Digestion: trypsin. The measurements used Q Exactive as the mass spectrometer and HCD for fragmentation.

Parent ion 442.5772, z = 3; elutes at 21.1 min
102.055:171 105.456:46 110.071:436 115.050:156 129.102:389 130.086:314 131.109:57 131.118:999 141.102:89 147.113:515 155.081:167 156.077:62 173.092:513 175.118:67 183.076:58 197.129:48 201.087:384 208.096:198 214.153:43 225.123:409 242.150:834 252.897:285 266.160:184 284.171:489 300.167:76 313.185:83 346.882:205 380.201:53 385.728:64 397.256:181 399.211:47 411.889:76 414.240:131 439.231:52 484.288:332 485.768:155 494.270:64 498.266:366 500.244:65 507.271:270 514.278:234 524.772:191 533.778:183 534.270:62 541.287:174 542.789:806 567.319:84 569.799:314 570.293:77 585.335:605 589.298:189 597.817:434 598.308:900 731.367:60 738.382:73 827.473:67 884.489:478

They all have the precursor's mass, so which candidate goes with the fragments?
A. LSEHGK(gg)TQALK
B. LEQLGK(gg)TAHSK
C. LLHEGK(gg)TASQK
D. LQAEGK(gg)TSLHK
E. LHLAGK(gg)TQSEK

Answer D: LQAEGK(gg)TSLHK.

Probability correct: 99%
Fragment ions: y10-NH3++ at 598.31 | b2 at 242.15 | y9++ at 542.79 | y5 at 585.34 | y1 at 147.11 | internal AE-CO at 173.09 | y2 at 284.17 | y7 at 884.49 | Imm-H at 110.07 | y10-H2O++ at 597.82 | b2-NH3 at 225.12 | y1-H2O at 129.10 | internal AE at 201.09 | y8-H2O++ at 498.27 | y4 at 484.29 | y1-NH3 at 130.09 | y8++ at 507.27 | y2-H2O at 266.16 | y3 at 397.26 | Imm-E at 102.06 | y6++ at 414.24 | y5-H2O at 567.32 | b3 at 313.19 | internal GK(gg) at 300.17 | y6 at 827.47 | internal AEGK(gg) at 500.24 | internal AE-H2O at 183.08 | internal TSLH at 439.23 | a2 at 214.15